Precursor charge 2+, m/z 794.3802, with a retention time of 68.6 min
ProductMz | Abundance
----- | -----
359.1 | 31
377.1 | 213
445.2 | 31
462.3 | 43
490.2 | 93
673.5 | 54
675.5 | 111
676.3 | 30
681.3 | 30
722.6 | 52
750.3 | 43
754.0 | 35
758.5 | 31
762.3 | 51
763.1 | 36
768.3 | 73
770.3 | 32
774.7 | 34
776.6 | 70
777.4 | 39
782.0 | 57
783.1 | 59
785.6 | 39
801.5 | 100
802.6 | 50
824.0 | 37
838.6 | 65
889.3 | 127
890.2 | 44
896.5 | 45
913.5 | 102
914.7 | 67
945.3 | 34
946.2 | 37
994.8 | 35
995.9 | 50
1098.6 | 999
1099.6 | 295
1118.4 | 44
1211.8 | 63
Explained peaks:
ion	m/z
y6	675.5
y7 +Y	838.6
y9 +PY	1098.6
y10 +I	1211.8
b3 +DNM[Oxidation]	377.1
b4 +I	490.2
b6 +PY	750.3
b7 +Y	913.5
b7-NH3	896.5
a4	462.3
precursor-H2O 2+	785.6
y6 13C	676.3
b7 13C	914.7
y9 13C	1099.6
First choice: DNM[Oxidation]IPYYPLGNFK
ID confidence: 90%
PTMs: oxidation on M3; Theoretical neutral mass: 1586.7439 Da; Precursor mass error: +1.2 ppm; Bonds covered: 4 of 12; Protein: 2-oxoglutarate oxidoreductase (porB_2, A0A031WCZ3); Residues: 230-242; Organism: Clostridioides difficile

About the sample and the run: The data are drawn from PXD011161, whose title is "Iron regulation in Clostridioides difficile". Organism(s): Clostridioides difficile 050-P50-2011. Experimental condition: material: cells (cytoplasmic proteome); genotype: wild type; treatment: high iron; dose: 15 µM iron; time: exponential growth phase; medium: Clostridium difficile minimal medium (CDMM). Proteolytic enzyme: trypsin. Spectra were recorded on LTQ Orbitrap Elite using CID fragmentation. Fragment masses are of low resolution, good to about 0.5 m/z.